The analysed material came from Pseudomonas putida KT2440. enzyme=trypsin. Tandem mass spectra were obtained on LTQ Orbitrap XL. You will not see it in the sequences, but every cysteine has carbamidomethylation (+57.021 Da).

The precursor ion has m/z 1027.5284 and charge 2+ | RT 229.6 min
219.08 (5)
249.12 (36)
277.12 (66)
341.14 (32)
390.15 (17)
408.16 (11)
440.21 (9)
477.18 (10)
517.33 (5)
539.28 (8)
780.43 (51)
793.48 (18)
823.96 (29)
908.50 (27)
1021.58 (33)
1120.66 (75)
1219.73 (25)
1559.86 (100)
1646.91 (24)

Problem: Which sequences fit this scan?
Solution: EFMSPDQVVIDYIELKK (almost certain, 99%)

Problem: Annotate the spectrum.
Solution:
| m/z | ion |
|---|---|
| 1559.86 | y13+ |
| 1120.66 | y9+ |
| 277.12 | b2+ |
| 780.43 | y13++ |
| 249.12 | a2+ |
| 1021.58 | y8+ |
| 341.14 | int(PDQ) |
| 823.96 | y14++ |
| 908.50 | y7+ |
| 1219.73 | y10+ |
| 1646.91 | y14+ |
| 793.48 | y6+ |
| 390.15 | b3-H2O+ |
| 408.16 | b3+ |
| 477.18 | b4-H2O+ |
| 440.21 | int(PDQV) |
| 517.33 | y4+ |
| 219.08 | int(MS) |

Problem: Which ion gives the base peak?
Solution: At m/z 1559.86 the ion is y13+, which denotes the last 13 residues (PDQVVIDYIELKK), charge 1+.

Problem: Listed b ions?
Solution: b2 and b3.

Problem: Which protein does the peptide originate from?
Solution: Periplasmic chaperone PpiD (PP_2304, Q88KI6), residues 220 to 236.